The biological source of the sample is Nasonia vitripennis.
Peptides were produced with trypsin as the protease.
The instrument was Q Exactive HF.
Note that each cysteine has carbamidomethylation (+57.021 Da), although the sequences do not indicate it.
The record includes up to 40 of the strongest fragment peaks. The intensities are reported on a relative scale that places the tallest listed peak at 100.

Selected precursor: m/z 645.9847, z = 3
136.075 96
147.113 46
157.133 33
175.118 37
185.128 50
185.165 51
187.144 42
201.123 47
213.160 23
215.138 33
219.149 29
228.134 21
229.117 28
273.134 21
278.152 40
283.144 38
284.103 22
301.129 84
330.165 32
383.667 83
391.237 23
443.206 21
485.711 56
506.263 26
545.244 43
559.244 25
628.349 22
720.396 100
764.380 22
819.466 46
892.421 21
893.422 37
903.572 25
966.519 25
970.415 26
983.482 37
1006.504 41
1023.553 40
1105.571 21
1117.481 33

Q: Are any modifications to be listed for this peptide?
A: Negative.

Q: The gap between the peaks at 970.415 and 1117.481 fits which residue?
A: For a gap of 147.066, the match is phenylalanine (F), with residue mass 147.068.

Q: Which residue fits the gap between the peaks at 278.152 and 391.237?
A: Observed difference: 113.085. Matching residue: leucine or isoleucine (L/I). Residue mass: 113.084.

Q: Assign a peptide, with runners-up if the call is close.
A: YHVNHDFGFVTLDIMK (prob. 99%)

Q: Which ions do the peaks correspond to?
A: {"y_1": 147.113, "y_2": 278.152, "y_3": 391.237, "y_4": 506.263, "y_6": 720.396, "y_7": 819.466, "y_9": 1023.553, "b_2": 301.129, "b_6++": 383.667, "b_8": 970.415, "b_8++": 485.711, "b_9": 1117.481, "b_9++": 559.244, "a_2": 273.134, "internal-TL-CO": 187.144, "internal-VT": 201.123, "internal-TL": 215.138, "internal-LD": 229.117, "internal-TLD": 330.165, "Imm-Y": 136.075}

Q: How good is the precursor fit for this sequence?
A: Using the theoretical m/z of 645.9856, one obtains an error of -1.4 ppm.

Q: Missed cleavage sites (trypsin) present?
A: There are none.